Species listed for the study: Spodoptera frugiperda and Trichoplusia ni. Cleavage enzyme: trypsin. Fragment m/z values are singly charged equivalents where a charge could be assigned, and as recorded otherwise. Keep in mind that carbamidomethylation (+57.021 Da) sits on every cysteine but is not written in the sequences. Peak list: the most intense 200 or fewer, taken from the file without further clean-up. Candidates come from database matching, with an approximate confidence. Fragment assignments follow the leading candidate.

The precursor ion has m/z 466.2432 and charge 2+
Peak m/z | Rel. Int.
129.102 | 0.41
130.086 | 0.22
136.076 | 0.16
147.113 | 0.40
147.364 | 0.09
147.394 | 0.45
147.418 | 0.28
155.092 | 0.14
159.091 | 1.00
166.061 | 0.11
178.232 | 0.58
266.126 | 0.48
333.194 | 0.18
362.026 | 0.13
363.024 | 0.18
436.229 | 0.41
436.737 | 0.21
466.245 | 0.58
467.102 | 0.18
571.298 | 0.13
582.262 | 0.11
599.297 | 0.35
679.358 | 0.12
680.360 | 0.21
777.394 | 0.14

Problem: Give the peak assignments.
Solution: 129.102 (y1-H2O) | 130.086 (y1-NH3) | 136.076 (immonium Y) | 147.113 (y1) | 159.091 (immonium W) | 266.126 (b2) | 333.194 (y2) | 436.229 (b4) | 466.245 (precursor 2+) | 571.298 (a5) | 582.262 (b5-NH3) | 599.297 (b5) | 777.394 (y6-NH3)

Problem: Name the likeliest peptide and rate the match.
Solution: HQVAYWK - fairly confident

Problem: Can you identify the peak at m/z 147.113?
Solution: m/z 147.113 is y1: the last residue (K), charge 1+.

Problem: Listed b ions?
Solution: b2, b4 and b5.

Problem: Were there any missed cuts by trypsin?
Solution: Missed sites: 0.